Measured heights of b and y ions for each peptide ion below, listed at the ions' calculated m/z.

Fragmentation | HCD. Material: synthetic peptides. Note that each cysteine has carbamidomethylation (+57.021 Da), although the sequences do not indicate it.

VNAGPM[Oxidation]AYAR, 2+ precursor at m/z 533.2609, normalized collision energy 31
175.119 53 y1+
214.119 100 b2+
246.156 10 y2+
285.156 20 b3+
342.177 6 b4+
362.676 78 y6++
391.187 49 y7++
409.219 27 y3+
426.705 20 y8++
480.257 37 y4+
627.292 9 y5+
724.345 75 y6+
781.366 72 y7+
852.403 54 y8+
966.446 24 y9+

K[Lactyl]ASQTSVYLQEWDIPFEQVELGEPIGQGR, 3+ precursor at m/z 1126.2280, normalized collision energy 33
175.119 80 y1+
232.140 21 y2+
244.129 32 b4++
417.220 33 y4+
627.357 100 y6+
756.400 34 y7+
774.399 20 b7+
813.421 71 y8+
926.505 45 y9+
1055.548 59 y10+
1282.631 26 b21++
1480.732 31 b25++
1655.839 43 y15+

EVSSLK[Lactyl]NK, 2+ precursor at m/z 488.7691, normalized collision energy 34
147.113 10 y1+
229.118 13 b2+
261.156 44 y2+
287.682 3 y4++
316.150 9 b3+
331.198 4 y5++
374.714 1 y6++
461.272 72 y3+
516.266 1 b5+
574.356 41 y4+
661.388 39 y5+
748.420 100 y6+
847.488 3 y7+

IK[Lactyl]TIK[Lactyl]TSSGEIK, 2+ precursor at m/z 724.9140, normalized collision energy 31
147.113 35 y1+
260.197 22 y2+
314.207 72 b2+
389.239 3 y3+
415.255 45 b3+
446.261 3 y4+
461.248 4 y8++
517.790 1 y9++
528.339 4 b4+
533.293 18 y5+
568.314 1 y10++
595.319 6 b10++
620.325 17 y6+
668.372 10 y11++
721.373 30 y7+
728.455 1 b5+
921.489 40 y8+
1034.573 32 y9+
1135.620 100 y10+
1335.737 6 y11+

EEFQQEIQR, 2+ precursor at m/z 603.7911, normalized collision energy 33
175.119 64 y1+
259.092 45 b2+
303.178 42 y2+
416.262 36 y3+
534.219 3 b4+
545.304 59 y4+
673.363 100 y5+
801.421 55 y6+
948.490 65 y7+
1077.532 4 y8+

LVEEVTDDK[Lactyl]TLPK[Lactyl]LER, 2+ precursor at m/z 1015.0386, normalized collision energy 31
175.119 18 y1+
213.160 22 b2+
304.162 11 y2+
342.202 19 b3+
417.246 10 y3+
471.245 35 b4+
570.313 9 b5+
617.362 6 y4+
671.361 6 b6+
714.414 100 y5+
779.920 1 y12++
827.499 21 y6+
844.441 1 y13++
901.415 5 b8+
908.962 2 y14++
928.546 28 y7+
1101.531 2 b9+
1128.662 9 y8+
1202.579 2 b10+
1358.716 14 y10+
1412.716 1 b12+
1459.764 40 y11+
1558.832 6 y12+
1687.875 1 y13+
1816.917 1 y14+

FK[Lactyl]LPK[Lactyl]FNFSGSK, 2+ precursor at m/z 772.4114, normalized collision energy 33
147.113 9 y1+
291.166 6 y3+
348.192 100 b2+
378.198 5 y4+
461.276 19 b3+
525.267 7 y5+
542.277 27 y9++
639.310 11 y6+
786.378 21 y7+
986.494 10 y8+
1083.547 95 y9+
1196.631 31 y10+

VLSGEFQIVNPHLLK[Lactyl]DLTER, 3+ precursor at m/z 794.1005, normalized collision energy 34
175.119 24 y1+
213.160 45 b2+
300.192 6 b3+
304.162 4 y2+
405.209 6 y3+
486.256 3 b5+
518.293 25 y4+
598.835 24 y9++
633.320 14 y5+
633.324 14 b6+
647.362 42 y10++
704.383 10 y11++
753.917 15 y12++
761.383 7 b7+
810.459 18 y13++
833.436 25 y6+
874.489 13 y14++
874.491 13 b15++
946.520 40 y7+
948.023 15 y15++
1041.055 7 y17++
1059.604 39 y8+
1084.571 18 y18++
1196.663 20 y9+
1293.716 100 y10+
1407.759 54 y11+
1506.828 33 y12+
1619.911 12 y13+

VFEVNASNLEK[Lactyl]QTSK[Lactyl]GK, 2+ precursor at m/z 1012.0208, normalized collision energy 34
147.113 14 y1+
204.134 35 y2+
247.144 99 b2+
376.187 100 b3+
404.250 35 y3+
475.255 7 b4+
491.282 35 y4+
592.330 59 y5+
660.335 9 b6+
720.389 32 y6+
920.505 51 y7+
1049.547 54 y8+
1162.631 34 y9+
1276.674 31 y10+
1363.706 61 y11+
1434.743 34 y12+
1532.759 5 b13+
1548.786 39 y13+
1647.855 13 y14+

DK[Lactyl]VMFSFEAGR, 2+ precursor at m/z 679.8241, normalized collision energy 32
175.119 22 y1+
232.140 14 y2+
290.148 1 y5++
303.178 12 y3+
316.150 100 b2+
407.198 2 y7++
415.219 58 b3+
432.220 2 y4+
579.289 19 y5+
622.311 2 y10++
666.321 22 y6+
780.360 2 b6+
813.389 16 y7+
927.428 7 b7+
944.429 71 y8+
1043.498 45 y9+

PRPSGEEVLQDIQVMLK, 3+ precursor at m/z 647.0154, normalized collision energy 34
147.113 16 y1+
254.161 9 b2+
260.197 9 y2+
312.659 4 b6++
377.180 28 b7++
391.237 14 y3+
426.714 11 b8++
487.771 5 y8++
490.306 11 y4+
604.799 6 b11++
618.364 9 y5+
624.310 18 b6+
725.370 9 b13++
731.448 11 y6+
753.353 100 b7+
846.475 31 y7+
852.421 61 b8+
965.505 14 b9+
974.534 24 y8+
1087.618 8 y9+
1208.591 5 b11+

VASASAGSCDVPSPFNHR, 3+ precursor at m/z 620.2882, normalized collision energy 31
171.113 47 b2+
175.119 40 y1+
258.145 12 b3+
312.178 8 y2+
329.182 1 b4+
335.675 13 y5++
427.717 17 y7++
477.251 1 y8++
487.251 1 b6+
573.289 2 y4+
614.780 1 y10++
658.296 3 y11++
670.342 16 y5+
686.807 7 y12++
722.325 11 y13++
757.374 4 y6+
765.841 6 y14++
801.360 6 y15++
844.876 7 y16++
854.427 100 y7+
880.394 4 y17++
906.362 1 b10+
953.495 6 y8+
1068.522 2 y9+
1228.553 1 y10+

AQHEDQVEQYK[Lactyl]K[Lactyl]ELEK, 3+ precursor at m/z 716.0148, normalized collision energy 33
147.113 40 y1+
276.155 21 y2+
337.162 13 b3+
355.149 10 b6++
389.239 22 y3+
404.683 6 b7++
459.761 8 y6++
466.204 18 b4+
469.204 11 b8++
518.282 27 y4+
541.292 9 y7++
581.231 29 b5+
709.290 100 b6+
718.398 88 y5+
808.358 62 b7+
918.514 63 y6+
937.401 37 b8+
1065.460 23 b9+
1081.578 62 y7+
1209.636 24 y8+
1228.523 17 b10+
1338.679 16 y9+